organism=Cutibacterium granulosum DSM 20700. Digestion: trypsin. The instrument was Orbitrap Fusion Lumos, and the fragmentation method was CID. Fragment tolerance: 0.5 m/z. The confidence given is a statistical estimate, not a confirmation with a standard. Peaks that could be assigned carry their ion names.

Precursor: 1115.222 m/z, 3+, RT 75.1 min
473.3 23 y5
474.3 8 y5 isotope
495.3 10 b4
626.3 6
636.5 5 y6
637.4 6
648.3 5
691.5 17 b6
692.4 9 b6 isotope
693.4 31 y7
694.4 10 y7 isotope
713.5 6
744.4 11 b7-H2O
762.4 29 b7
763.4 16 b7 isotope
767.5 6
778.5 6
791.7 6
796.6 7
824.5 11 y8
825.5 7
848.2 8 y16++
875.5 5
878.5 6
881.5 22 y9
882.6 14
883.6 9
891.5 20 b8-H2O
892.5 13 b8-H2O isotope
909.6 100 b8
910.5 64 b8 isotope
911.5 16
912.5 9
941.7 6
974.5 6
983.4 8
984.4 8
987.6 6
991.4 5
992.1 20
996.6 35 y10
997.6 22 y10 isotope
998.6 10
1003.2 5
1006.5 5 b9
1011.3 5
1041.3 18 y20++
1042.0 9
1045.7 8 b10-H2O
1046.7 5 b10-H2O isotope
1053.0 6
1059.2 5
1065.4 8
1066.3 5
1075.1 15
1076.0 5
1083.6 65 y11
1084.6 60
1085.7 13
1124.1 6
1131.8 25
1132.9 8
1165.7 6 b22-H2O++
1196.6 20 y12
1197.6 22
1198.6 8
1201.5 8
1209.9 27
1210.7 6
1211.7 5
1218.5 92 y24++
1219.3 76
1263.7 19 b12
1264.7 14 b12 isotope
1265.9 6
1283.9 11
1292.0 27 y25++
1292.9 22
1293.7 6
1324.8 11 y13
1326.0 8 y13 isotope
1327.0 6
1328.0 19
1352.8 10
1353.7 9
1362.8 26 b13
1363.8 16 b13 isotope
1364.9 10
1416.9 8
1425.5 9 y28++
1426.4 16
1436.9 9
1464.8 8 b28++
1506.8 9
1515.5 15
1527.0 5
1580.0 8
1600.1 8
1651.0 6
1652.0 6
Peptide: YMLSPVAFPGTVVTDANQQQLSN[Deamidated]GMGYGVGLK (0.98)
Theoretical neutral mass: 3342.6265 Da
Intensity explained: 54%
Bond coverage: 18 of 31
Protein's organism: Cutibacterium granulosum
Precursor neutral mass: 3342.644 Da